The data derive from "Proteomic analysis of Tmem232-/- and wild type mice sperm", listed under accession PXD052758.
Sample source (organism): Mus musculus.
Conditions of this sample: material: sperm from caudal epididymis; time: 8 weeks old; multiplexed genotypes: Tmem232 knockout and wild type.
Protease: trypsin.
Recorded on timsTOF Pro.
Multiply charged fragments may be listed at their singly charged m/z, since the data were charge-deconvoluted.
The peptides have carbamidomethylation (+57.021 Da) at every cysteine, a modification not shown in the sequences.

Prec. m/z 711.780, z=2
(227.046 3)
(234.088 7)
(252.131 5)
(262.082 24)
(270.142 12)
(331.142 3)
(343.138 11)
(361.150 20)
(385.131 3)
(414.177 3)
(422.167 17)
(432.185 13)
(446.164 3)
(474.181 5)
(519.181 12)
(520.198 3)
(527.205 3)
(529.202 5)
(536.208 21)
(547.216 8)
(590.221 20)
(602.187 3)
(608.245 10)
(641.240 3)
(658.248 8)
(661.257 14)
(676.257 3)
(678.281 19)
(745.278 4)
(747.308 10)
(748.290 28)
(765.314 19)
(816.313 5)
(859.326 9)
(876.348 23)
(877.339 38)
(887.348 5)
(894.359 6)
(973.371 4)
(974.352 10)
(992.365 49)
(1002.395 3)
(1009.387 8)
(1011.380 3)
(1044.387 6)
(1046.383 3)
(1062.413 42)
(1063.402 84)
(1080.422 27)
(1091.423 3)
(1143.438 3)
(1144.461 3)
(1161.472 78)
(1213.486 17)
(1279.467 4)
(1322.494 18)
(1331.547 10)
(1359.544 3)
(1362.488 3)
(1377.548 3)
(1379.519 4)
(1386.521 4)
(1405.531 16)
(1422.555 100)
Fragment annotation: 234.088 a2 | 262.082 b2 | 331.142 internal CVA | 343.138 b3-H2O | 361.150 b3 | 385.131 internal ADE[Dehydrated]S | 414.177 b4-H2O | 422.167 y3 | 432.185 b4 | 446.164 internal CVAD | 519.181 y4-NH3 | 529.202 b5-H2O | 536.208 y4 | 547.216 b5 | 590.221 y5-NH3 | 658.248 b6 | 661.257 y12++ | 678.281 y6 | 745.278 b7 | 747.308 y7-H2O | 748.290 y7-NH3 | 765.314 y7 | 816.313 b8 | 859.326 y8-NH3 | 876.348 y8 | 887.348 b9 | 973.371 y9-H2O | 974.352 y9-NH3 | 1044.387 y10-H2O | 1062.413 y10 | 1144.461 y11-NH3 | 1161.472 y11 | 1422.555 prec
Top hit: TCVADE[Dehydrated]SAANCDK
Reliability: about even, 45%
Also possible: TCVAD[Dehydrated]ESAANCDK (less likely, 20%); TCVADES[Dehydrated]AANCDK (less likely, 20%)
From protein: Albumin (Alb, P07724) | Organism: Mus musculus | Observed mass: 1421.545 Da